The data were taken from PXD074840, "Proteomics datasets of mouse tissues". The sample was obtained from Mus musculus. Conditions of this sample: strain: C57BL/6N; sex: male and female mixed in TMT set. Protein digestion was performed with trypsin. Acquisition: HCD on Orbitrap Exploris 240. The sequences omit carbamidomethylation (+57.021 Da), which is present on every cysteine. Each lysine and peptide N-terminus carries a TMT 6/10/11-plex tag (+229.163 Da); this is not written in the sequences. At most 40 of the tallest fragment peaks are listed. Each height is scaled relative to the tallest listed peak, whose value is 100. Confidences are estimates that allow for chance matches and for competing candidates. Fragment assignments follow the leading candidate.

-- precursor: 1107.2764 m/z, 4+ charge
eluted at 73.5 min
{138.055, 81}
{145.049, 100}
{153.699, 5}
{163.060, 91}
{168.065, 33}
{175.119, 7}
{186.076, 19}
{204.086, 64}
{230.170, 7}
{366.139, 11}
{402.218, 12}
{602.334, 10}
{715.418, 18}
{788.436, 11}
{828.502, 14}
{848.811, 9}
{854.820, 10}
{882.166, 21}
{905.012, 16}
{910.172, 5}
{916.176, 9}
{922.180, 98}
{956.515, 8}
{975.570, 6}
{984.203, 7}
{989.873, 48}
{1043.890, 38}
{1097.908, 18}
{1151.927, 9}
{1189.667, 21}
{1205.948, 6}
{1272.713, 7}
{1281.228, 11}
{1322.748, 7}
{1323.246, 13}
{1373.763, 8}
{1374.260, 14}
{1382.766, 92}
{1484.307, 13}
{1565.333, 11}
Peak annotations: y1 +R at 175.119; b2 +GD at 402.218; b4 +SL at 602.334; b5 +I at 715.418; b6 +I at 828.502; b7 +F at 975.570; b9 +VD at 1189.667; b12^2 +FKD at 905.012; HexNAc fragment oxonium at 138.055; HexNAc-2H2O oxonium at 168.065; HexNAc-H2O oxonium at 186.076; HexNAc oxonium at 204.086; HexHexNAc oxonium at 366.139; Y1^3 at 922.180; Y2^3 at 989.873; Y3^3 at 1043.890; Y4^3 at 1097.908; Y5^3 at 1151.927; Y0^2 at 1281.228; Y1^2 at 1382.766; Y2^2 at 1484.307; Y3^2 at 1565.333; tag ion at 230.170
Peptide: GDSLIIFVDFKDLTHLN(HexNAc2Hex9)R
How sure: probable, 90%
Lower-ranked matches: nothing close
Chemical formula: C182[13C]8H307N29[15N]2O87 | Theoretical neutral mass: 4425.0761 Da | Precursor mass error: +0.1 ppm | Explained intensity: 67% | Cleavages seen: 8 of 17 | Source protein: Meprin A subunit alpha (Mep1a, P28825) | Observed mass: 4425.076 Da